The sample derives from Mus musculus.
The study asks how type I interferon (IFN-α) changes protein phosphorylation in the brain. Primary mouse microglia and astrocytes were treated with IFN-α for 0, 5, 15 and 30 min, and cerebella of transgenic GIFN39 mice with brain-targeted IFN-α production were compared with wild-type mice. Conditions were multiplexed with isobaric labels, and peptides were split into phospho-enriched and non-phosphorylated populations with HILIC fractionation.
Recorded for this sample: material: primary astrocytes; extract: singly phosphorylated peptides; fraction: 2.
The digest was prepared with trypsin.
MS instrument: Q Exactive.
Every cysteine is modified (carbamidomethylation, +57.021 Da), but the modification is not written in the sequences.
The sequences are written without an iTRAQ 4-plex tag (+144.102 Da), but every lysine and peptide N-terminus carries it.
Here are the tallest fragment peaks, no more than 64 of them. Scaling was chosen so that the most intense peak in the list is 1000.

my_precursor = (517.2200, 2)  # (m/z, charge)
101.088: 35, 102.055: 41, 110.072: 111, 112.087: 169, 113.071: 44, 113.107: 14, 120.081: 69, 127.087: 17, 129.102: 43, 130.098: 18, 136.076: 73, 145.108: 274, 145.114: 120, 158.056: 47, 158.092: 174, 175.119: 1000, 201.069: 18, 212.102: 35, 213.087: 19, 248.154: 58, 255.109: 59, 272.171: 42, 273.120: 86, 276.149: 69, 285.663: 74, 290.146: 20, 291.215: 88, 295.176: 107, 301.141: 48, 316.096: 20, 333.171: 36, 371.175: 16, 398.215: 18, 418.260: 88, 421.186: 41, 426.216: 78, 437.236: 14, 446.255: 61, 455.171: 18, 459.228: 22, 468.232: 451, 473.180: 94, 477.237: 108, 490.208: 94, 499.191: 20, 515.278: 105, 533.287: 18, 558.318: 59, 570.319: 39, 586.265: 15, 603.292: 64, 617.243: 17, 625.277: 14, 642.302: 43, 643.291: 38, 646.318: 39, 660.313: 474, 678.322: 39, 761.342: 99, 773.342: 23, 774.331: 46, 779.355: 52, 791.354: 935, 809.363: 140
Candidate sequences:
* MGLS[+79.9663]MDR: 99%
Modifications: phosphorylation on S4
Chemical formula: C35[13C]3H69N11[15N]O15PS2
Calculated monoisotopic mass: 1032.4255 Da
Mass error: -0.1 ppm
Explained intensity: 53%
Observed mass: 1032.425 Da
Peak labels:
y1	175.119
y6-98	660.313
parent-98^2	468.232
cleaved tag	145.108
y1-17	158.092
immonium R-17	112.087
b4-98	515.278
b6-98	761.342
y4-98	490.208
a3	418.260
y2-17	273.120
b1	276.149
y5-98	603.292
b3	446.255
a1	248.154
y3	421.186
b5-98	646.318
b2	333.171
y2	290.146